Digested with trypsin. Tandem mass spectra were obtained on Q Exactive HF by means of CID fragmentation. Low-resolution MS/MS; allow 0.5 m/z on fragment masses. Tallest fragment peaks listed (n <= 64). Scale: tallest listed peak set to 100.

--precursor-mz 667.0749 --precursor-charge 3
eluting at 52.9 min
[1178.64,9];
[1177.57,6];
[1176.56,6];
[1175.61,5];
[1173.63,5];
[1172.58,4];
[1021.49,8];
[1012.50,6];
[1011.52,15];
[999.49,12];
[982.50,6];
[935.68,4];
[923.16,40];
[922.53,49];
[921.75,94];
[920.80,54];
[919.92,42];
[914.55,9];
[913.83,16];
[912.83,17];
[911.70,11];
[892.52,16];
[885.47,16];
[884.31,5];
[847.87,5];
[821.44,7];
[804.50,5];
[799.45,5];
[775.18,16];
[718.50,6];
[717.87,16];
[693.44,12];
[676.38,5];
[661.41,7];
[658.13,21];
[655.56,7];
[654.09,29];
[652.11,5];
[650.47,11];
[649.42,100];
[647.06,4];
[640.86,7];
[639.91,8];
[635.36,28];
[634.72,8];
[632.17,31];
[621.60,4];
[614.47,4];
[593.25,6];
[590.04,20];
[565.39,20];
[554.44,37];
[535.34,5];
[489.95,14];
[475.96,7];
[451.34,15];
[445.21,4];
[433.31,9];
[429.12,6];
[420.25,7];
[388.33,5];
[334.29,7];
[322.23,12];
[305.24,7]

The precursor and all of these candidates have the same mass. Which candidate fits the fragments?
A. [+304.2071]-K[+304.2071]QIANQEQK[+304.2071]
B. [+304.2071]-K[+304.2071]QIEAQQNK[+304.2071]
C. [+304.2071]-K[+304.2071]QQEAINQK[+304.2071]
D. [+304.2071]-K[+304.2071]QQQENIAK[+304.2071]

B, [+304.2071]-K[+304.2071]QIEAQQNK[+304.2071]. Matched b and y ions stand at 7 for A, 15 for B, 6 for C and 5 for D.

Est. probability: 99%
Ion assignments:
* 451.34 = y1 +K[+304.2071]
* 565.39 = y2 +N
* 693.44 = y3 +Q
* 821.44 = y4 +Q
* 892.52 = y5 +A
* 1021.49 = y6 +E
* 632.17 = y8^2 +QI
* 489.95 = b3^2 +[+304.2071]-K[+304.2071]QI
* 554.44 = b4^2 +E
* 1178.64 = b5 +A
* 590.04 = b5^2
* 654.09 = b6^2 +Q
* 717.87 = b7^2 +Q
* 775.18 = b8^2 +N
* 676.38 = y3-17
* 804.50 = y4-17
* 433.31 = b2^2 or y1-18